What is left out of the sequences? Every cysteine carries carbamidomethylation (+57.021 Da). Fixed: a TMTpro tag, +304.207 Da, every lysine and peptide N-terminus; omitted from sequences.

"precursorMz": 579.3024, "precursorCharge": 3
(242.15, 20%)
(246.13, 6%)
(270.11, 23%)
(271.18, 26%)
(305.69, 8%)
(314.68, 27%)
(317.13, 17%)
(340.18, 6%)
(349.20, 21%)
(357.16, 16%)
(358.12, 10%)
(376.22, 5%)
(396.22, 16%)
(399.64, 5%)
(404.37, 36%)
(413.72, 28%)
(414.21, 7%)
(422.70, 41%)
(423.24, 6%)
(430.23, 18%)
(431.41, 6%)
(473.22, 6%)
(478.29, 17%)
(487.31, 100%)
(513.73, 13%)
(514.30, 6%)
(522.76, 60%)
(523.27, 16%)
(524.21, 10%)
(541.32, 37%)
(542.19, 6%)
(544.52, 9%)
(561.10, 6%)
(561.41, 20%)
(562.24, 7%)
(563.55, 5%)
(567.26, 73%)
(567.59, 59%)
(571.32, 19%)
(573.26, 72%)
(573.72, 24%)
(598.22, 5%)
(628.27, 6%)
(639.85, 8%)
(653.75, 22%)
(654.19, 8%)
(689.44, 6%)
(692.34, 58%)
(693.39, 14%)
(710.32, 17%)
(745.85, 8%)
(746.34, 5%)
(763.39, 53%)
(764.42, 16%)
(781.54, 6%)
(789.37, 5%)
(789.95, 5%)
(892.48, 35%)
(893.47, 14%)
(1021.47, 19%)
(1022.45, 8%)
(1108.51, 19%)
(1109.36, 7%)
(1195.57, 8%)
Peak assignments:
m/z 246.13: y(2)
m/z 271.18: b(2)^2
m/z 314.68: b(3)^2
m/z 317.13: y(3)
m/z 376.22: a(1)
m/z 404.37: b(1)
m/z 422.70: b(5)^2
m/z 430.23: y(4)
m/z 431.41: y(4) M+1
m/z 478.29: b(6)-H2O^2
m/z 487.31: b(6)^2
m/z 513.73: b(7)-H2O^2
m/z 522.76: b(7)^2
m/z 541.32: b(2)
m/z 542.19: b(2) M+1
m/z 571.32: b(8)-H2O^2
m/z 573.26: p-H2O^3
m/z 598.22: y(11)^2
m/z 628.27: b(3)
m/z 653.75: b(9)^2
m/z 692.34: y(6)
m/z 693.39: y(6) M+1
m/z 710.32: b(10)^2
m/z 745.85: b(11)^2
m/z 763.39: y(7)
m/z 764.42: y(7) M+1
m/z 781.54: b(12)^2
m/z 892.48: y(8)
m/z 893.47: y(8) M+1
m/z 1021.47: y(9)
m/z 1022.45: y(9) M+1
m/z 1108.51: y(10)
m/z 1109.36: y(10) M+1
m/z 1195.57: y(11)
Best hit: VHSSEEADFLAAR
Reliability: almost certain
Next best: none found
Mods: only the fixed ones
Monoisotopic mass: 1734.8862 Da
Mass error: -0.5 ppm
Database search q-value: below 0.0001
Protein: NADH-quinone oxidoreductase (KY5_4713, A0A291QDF5)
Neutral mass: 1734.885 Da
Residues the ladder does not order: D8-F9

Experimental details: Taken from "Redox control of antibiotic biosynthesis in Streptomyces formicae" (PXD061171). The sample was obtained from Streptomyces formicae. Proteins were subjected to digestion with trypsin. Fragmentation: CID; instrument: Orbitrap Eclipse. MS2 resolution: low (0.5 m/z tolerance).